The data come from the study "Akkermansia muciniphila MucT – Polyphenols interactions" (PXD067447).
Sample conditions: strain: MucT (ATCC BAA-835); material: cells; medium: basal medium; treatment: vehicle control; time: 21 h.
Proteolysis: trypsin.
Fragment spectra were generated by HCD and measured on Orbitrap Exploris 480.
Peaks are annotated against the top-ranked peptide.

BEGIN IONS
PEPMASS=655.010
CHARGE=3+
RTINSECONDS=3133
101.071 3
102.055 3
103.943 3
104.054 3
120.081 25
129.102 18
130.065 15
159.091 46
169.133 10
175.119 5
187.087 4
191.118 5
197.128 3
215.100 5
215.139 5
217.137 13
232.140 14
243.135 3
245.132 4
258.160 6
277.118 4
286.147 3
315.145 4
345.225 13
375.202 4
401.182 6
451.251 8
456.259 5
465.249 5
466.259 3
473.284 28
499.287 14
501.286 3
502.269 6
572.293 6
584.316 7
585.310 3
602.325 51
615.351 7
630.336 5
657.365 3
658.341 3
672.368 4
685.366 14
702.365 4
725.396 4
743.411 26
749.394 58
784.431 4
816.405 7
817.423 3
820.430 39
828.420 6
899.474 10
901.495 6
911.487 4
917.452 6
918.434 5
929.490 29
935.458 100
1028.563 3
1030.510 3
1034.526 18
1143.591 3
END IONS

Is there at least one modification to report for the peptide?
No, there is none to report.

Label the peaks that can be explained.
101.071 -> imm(Q); 102.055 -> imm(E); 104.054 -> imm(M); 120.081 -> imm(F); 159.091 -> imm(W); 175.119 -> y1; 215.139 -> EI-CO internal; 217.137 -> a2; 232.140 -> y2; 243.135 -> EI internal; 245.132 -> b2; 277.118 -> FE internal; 315.145 -> GAW internal; 345.225 -> y3; 375.202 -> y6++; 401.182 -> WVD internal; 456.259 -> y4-NH3; 465.249 -> b8++; 473.284 -> y4; 502.269 -> b4; 572.293 -> b10++; 584.316 -> y5-H2O; 602.325 -> y5; 615.351 -> b5; 672.368 -> b6; 725.396 -> b7-H2O; 743.411 -> b7; 749.394 -> y6; 820.430 -> y7; 901.495 -> a8; 911.487 -> b8-H2O; 917.452 -> y8-H2O; 918.434 -> y8-NH3; 929.490 -> b8; 935.458 -> y8; 1028.563 -> b9; 1034.526 -> y9; 1143.591 -> b10

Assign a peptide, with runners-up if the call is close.
LMKEIGAWVDAFEQLGR, probability 99%

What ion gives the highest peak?
m/z 935.458 is identified as y8, representing the last 8 residues (DAFEQLGR), charge 1+.

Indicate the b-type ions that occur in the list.
b2, b4, b5, b6, b7, b8, b9 and b10.

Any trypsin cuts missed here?
Yes; the enzyme missed 1, after K3.

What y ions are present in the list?
y1, y2, y3, y4, y5, y6, y7, y8 and y9.